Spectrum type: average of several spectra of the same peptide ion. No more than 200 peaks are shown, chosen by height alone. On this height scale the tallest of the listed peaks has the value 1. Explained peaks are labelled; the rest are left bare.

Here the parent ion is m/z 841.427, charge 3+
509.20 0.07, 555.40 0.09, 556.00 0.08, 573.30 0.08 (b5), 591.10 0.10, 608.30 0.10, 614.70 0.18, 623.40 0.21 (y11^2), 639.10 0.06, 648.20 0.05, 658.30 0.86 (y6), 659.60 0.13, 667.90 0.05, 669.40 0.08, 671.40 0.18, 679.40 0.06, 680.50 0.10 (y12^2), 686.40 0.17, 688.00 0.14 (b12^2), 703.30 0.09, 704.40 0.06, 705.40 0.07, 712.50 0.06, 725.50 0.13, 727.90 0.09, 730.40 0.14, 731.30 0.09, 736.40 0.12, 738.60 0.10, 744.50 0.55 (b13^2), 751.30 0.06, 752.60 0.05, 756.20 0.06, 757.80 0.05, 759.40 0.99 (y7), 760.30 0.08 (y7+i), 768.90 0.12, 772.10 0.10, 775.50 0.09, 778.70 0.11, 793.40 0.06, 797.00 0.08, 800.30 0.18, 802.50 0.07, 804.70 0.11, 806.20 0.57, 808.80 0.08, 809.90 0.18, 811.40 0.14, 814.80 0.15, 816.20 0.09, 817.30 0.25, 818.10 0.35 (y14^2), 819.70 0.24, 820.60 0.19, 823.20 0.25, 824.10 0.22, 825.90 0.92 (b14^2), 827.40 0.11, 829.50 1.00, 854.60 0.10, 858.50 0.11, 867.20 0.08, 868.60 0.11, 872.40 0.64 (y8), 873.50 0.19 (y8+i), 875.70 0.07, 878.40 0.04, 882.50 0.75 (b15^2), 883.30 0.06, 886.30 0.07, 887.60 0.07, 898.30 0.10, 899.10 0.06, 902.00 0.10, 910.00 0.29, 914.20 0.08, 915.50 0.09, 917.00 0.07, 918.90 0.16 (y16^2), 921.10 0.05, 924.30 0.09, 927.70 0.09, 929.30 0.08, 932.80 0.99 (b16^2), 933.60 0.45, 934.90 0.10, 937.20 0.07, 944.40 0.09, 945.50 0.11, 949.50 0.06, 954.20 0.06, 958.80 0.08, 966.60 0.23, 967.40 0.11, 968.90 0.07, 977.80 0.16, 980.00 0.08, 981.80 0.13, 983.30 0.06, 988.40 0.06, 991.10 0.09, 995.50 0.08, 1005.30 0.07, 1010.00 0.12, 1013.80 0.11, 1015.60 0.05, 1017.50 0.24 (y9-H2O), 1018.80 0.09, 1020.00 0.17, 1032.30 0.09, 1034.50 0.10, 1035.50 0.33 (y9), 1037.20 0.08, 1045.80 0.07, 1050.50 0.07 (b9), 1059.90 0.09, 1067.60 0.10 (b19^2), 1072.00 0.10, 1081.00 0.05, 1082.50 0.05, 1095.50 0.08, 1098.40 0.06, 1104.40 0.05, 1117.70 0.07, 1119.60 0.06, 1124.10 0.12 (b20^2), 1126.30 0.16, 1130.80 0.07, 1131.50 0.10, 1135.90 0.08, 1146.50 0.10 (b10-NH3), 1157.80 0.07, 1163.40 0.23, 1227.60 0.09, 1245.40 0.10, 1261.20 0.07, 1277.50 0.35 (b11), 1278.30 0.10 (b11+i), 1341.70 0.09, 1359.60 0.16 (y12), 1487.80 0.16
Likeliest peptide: QDTDILSNYINPLYLTPDGIEK (good)
Chemical formula: C113H176N26O39
Theoretical neutral mass: 2521.2588 Da
Share of listed intensity explained: 39%
Source protein: Prolyl 3,4-dihydroxylase ofd1 (ofd1, Q11120)
Position in protein: 279-300
Organism: Schizosaccharomyces pombe

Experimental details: The sample was taken from Schizosaccharomyces pombe. The fragments were produced by CID. Expect fragment mass errors of up to 0.5 m/z.